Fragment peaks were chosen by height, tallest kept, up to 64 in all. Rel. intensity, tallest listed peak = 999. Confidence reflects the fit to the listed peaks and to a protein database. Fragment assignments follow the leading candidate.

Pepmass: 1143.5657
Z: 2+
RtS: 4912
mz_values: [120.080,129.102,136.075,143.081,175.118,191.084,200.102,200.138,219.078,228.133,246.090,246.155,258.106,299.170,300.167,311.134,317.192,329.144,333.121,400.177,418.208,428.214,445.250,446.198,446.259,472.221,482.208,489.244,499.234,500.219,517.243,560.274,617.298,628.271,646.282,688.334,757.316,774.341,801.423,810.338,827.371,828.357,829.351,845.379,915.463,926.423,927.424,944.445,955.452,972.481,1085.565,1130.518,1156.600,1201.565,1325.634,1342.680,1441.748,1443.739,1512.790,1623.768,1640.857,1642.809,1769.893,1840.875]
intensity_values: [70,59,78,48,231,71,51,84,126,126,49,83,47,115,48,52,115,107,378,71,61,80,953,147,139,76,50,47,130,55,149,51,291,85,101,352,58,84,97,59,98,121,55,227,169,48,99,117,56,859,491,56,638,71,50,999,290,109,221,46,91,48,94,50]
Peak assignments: 175.12 -> y1, 246.16 -> y2, 317.19 -> y3, 445.25 -> y5, 560.27 -> y6, 617.30 -> y7, 688.33 -> y8, 801.42 -> y9, 915.46 -> y10, 972.48 -> y11, 1085.57 -> y12, 1156.60 -> y13, 1342.68 -> y14, 1441.75 -> y15, 1512.79 -> y16, 1640.86 -> y17, 1769.89 -> y18, 219.08 -> b2, 333.12 -> b3, 517.24 -> b5, 646.28 -> b6, 774.34 -> b7, 845.38 -> b8, 944.45 -> b9, 1130.52 -> b10, 1201.57 -> b11, 300.17 -> y3-NH3, 955.45 -> y11-NH3, 499.23 -> b5-H2O, 500.22 -> b5-NH3, 628.27 -> b6-H2O, 757.32 -> b7-NH3, 827.37 -> b8-H2O, 828.36 -> b8-NH3, 927.42 -> b9-NH3, 191.08 -> a2, 489.24 -> a5, 143.08 -> internal-AA, 200.10 -> internal-QA, 200.14 -> internal-NL-CO, 228.13 -> internal-NL, 246.09 -> internal-MN, 258.11 -> internal-EQ, 299.17 -> internal-NLA, 311.13 -> internal-AEQ-H2O, 329.14 -> internal-AEQ, 428.21 -> internal-NLAE
Candidate sequences:
#1 SMNLAEQAVWALGNIAGDGAAAR (prob. 99%)
Monoisotopic mass: 2285.1223 Da
Precursor mass error: -2.4 ppm
Bonds covered: 19 of 22
Taxon: Drosophila melanogaster
Residues whose order the peaks leave open: S1-M2, L4-A5, G19-A20

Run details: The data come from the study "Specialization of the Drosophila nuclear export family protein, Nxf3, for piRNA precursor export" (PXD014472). Organism(s): Drosophila melanogaster. Sample details: strain: w1118; material: ovary; genotype: wild type (control); time: 3-5 days old; treatment: Nxf3 immunoprecipitation; extract: anti-Nxf3 immunoprecipitate, on-bead trypsin digest. Digestion of the proteins employed trypsin. Instrument = Q Exactive HF; fragmentation = HCD.